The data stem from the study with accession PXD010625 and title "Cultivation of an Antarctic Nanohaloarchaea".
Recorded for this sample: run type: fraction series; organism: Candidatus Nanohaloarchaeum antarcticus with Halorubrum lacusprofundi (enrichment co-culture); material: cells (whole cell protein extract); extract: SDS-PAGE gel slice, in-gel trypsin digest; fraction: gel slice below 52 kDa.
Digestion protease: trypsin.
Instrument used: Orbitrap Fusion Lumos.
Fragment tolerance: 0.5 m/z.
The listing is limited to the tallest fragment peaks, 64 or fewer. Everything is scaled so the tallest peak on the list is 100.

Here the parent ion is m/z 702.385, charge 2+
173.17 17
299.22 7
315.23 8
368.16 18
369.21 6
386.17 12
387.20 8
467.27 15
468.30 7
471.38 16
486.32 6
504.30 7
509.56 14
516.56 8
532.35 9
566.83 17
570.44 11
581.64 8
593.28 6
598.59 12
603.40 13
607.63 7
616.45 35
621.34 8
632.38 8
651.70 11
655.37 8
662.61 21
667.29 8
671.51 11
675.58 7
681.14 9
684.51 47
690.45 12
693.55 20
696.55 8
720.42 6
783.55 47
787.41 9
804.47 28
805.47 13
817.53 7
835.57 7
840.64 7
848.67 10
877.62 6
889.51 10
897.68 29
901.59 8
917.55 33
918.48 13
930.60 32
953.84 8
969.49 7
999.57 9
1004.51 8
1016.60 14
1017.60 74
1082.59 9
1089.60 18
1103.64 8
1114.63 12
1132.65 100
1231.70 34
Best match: TAVDSFVNVRPAK, 99%
Matched intensity: 55% | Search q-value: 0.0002 | Stretches of unproven order: T1-A2, P11-K13
Fragment annotation:
- y10, 1132.65
- y9, 1017.60
- y6, 684.51
- y7, 783.55
- y11(2+), 616.45
- y11, 1231.70
- y8, 930.60
- precursor-18(2+), 693.55
- b10, 1089.60
- b2, 173.17
- y10(2+), 566.83
- y4, 471.38
- y9(2+), 509.56
- b6-18, 603.40
- y10-18, 1114.63
- y5, 570.44
- y9-18, 999.57
- y3, 315.23
- b6, 621.34
- b4, 387.20
- b8-17, 817.53
- a6, 593.28
- b7, 720.42